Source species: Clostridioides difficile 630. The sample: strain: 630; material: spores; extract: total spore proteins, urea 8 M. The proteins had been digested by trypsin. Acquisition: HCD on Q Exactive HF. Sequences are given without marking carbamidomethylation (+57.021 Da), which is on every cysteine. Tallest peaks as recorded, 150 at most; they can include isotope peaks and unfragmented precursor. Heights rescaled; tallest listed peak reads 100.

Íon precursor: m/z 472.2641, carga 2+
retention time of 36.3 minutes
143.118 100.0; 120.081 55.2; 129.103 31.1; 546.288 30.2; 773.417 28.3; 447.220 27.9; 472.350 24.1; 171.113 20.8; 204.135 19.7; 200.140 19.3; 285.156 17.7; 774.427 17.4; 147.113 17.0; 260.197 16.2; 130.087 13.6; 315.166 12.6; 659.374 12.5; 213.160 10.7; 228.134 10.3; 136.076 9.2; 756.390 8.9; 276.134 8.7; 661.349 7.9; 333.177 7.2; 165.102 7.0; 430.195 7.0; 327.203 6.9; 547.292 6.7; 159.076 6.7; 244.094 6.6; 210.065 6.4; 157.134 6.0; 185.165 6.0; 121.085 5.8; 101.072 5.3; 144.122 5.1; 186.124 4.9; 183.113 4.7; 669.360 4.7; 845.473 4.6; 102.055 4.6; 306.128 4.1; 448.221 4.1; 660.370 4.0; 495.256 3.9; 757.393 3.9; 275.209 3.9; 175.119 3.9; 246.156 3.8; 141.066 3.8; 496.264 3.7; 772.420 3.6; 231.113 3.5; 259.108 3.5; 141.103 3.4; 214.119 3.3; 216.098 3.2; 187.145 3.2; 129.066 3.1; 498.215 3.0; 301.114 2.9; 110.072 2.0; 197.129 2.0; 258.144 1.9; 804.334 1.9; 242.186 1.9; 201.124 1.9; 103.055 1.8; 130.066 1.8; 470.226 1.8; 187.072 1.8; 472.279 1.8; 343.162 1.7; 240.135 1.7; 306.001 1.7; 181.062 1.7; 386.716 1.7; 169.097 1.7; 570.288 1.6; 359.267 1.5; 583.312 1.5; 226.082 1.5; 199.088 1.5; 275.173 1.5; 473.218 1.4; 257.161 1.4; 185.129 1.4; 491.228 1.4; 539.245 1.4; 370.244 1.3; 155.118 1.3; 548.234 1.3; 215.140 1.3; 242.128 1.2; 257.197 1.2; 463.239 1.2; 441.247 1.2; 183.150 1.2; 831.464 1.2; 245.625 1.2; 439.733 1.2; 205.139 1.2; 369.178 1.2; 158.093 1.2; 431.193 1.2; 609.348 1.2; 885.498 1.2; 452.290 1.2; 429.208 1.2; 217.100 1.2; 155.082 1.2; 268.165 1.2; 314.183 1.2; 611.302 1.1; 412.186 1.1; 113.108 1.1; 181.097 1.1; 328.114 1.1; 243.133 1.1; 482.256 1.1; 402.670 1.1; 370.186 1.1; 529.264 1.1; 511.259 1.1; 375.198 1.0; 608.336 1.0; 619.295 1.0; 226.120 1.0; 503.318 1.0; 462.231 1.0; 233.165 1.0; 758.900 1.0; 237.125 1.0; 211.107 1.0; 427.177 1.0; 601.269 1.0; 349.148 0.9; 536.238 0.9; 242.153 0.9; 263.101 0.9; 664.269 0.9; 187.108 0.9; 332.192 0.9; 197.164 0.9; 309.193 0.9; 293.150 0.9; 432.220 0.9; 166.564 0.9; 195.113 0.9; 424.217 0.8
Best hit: GINLVNEGK, probability 0.99
PTMs: none
Elemental formula: C40H70N12O14
Calculated monoisotopic mass: 942.5134 Da
Bond coverage: 7 of 8
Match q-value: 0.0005
Taxon: Clostridioides difficile
Neutral mass: 942.514 Da
Fragment annotation:
mz,ion
147.11,y1
204.14,y2
333.18,y3
447.22,y4
546.29,y5
659.37,y6
773.42,y7
171.11,b2
285.16,b3
129.10,y1-H2O
130.09,y1-NH3
186.12,y2-H2O
187.11,y2-NH3
315.17,y3-H2O
429.21,y4-H2O
430.20,y4-NH3
529.26,y5-NH3
756.39,y7-NH3
143.12,a2
257.16,a3
159.08,internal EG-CO
185.17,internal LV-CO
187.07,internal EG
200.14,internal IN-CO
213.16,internal LV
214.12,internal VN
216.10,internal NE-CO
226.08,internal NE-H2O
228.13,internal IN
244.09,internal NE
301.11,internal NEG
327.20,internal NLV
343.16,internal VNE
441.25,internal NLVN
102.06,immonium E
144.12,a2 iso1
205.14,y2 iso1
217.10,internal NE-CO iso1
448.22,y4 iso1
547.29,y5 iso1
757.39,y7-NH3 iso1
774.43,y7 iso1